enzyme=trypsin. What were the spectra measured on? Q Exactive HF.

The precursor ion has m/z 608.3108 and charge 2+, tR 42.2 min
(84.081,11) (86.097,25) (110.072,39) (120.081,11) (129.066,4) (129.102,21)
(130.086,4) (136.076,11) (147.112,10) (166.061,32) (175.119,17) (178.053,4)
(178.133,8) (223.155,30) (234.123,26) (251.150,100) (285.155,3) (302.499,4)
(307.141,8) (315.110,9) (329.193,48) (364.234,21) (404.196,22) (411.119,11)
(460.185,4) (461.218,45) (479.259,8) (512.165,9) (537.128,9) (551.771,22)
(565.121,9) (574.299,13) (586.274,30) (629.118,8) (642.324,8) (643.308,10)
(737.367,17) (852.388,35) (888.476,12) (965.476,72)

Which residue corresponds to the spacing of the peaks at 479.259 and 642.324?
Taking the difference yields 163.065, in agreement with tyrosine (Y), residue mass 163.063.

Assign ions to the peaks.
147.112: y1 +K; 307.141: y2 +C[Carbamidomethyl]; 404.196: y3 +P; 461.218: y4 +G; 574.299: y5 +I; 737.367: y6 +Y; 852.388: y7 +D; 965.476: y8 +L; 551.771: y9^2+ +H; 251.150: b2 +LH; 364.234: b3 +L; 479.259: b4 +D; 642.324: b5 +Y; 129.102: y1-H2O; 130.086: y1-NH3; 223.155: a2; 315.110: internal GPC[Carbamidomethyl]; 84.081: imm(K-NH3); 86.097: imm(L/I); 110.072: imm(H); 136.076: imm(Y)

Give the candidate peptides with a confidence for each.
LHLDYIGPC[Carbamidomethyl]K, 99%

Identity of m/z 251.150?
At m/z 251.150: b2, corresponding to the first 2 residues (LH), charge 1+.

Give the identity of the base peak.
m/z 251.150 is due to b2, that is, the first 2 residues (LH), charge 1+.

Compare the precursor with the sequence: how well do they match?
The theoretical m/z is 608.3132, which gives an error of -3.9 ppm.

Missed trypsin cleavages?
Zero.